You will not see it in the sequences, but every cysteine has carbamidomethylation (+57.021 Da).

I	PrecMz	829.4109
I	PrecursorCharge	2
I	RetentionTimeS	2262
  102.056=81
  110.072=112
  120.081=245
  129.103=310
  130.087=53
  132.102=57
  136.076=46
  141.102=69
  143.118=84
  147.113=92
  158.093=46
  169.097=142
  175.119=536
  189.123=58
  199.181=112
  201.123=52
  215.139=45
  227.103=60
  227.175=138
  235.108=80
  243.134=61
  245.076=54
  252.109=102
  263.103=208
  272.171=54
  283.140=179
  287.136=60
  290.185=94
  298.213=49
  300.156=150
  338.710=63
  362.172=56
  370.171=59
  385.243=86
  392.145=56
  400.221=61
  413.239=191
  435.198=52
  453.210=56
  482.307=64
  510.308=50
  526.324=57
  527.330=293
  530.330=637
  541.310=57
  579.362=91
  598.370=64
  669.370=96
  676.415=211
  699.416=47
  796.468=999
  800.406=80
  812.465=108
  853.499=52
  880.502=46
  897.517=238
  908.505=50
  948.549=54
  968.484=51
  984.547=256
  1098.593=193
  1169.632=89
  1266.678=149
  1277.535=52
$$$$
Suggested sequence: FDEPANSTPTAPGVVR
Confidence in the match: very strong, 99%
Other possibilities: -
Chemical formula: C72H112N20O25 | Calculated mass: 1656.8107 Da | Mass error: -2.1 ppm | Bond coverage: 11 of 15 | From protein: Serine/threonine-protein phosphatase 6 regulatory subunit 2 (PPP6R2, O75170) | Residues the ladder does not order: F1-D2, P12-V15
Peaks accounted for: immonium E 102.056; immonium F 120.081; int(PA-CO) 141.102; y1-NH3 158.093; int(PA) 169.097; y1 175.119; int(EP) 227.103; a2 235.108; int(DE) 245.076; b2 263.103; int(PAN) 283.140; int(TPT) 300.156; int(PANS) 370.171; b3 392.145; y5-NH3 510.308; y5 527.330; y6 598.370; y7 699.416; y8 796.468; y9 897.517; y10 984.547; y11 1098.593; y12 1169.632; y13 1266.678

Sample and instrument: The material is from Homo sapiens. Experimental condition: material: liver tissue; method: LC-MS/MS, Q Exactive HF. Peptides were fragmented with HCD.